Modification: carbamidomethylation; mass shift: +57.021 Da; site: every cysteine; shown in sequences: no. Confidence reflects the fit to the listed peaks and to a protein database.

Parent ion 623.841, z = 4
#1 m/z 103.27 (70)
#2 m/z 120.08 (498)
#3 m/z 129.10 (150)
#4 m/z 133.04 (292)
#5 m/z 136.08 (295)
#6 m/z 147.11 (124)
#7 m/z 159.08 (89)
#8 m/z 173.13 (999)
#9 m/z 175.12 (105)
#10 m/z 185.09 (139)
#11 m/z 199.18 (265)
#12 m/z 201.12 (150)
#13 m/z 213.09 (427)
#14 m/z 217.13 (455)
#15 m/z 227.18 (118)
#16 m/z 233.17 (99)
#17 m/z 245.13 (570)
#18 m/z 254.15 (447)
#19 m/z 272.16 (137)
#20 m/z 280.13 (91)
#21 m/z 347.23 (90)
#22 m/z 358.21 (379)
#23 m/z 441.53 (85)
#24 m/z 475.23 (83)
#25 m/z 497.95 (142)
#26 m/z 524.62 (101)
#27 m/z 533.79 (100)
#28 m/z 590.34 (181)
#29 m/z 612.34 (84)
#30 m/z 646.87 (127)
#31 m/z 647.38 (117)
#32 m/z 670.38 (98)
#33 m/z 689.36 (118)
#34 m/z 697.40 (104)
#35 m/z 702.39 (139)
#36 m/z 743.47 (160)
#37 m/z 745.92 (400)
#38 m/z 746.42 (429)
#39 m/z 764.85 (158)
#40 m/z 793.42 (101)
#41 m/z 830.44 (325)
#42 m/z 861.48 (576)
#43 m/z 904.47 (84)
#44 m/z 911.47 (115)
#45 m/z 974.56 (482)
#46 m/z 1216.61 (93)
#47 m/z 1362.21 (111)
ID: SLPFIIGCNPTILHVHELYIR, probability 90%
Molecular formula: C116H182N30O29S | Explained intensity: 43% | Measured neutral mass: 2491.335 Da | Order not shown by the fragments: S1-L2, P3-I6, G7-N9, H14-V15, H16-I20
Identified fragments: 120.08 (immonium F), 133.04 (immonium C(cam)), 136.08 (immonium Y), 173.13 (a2), 175.12 (y1), 201.12 (b2), 358.21 (int. LPF), 533.79 (y8^2), 590.34 (y9^2), 646.87 (y10^2), 697.40 (y11^2), 745.92 (y12^2), 746.42 (y12^2 isotope), 830.44 (y6), 911.47 (y15^2)

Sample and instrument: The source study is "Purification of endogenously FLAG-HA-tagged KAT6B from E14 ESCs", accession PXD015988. Sampled organism(s): Mus musculus. The sample: strain: E14 embryonic stem cells; material: nuclear extract; genotype: endogenous N-terminal FLAG-HA-tagged Kat6b; treatment: FLAG affinity purification, bait KAT6B; extract: anti-FLAG pull-down eluate, in-gel trypsin digest. Enzyme used for proteolysis: trypsin. These are HCD spectra acquired on Orbitrap Fusion Lumos.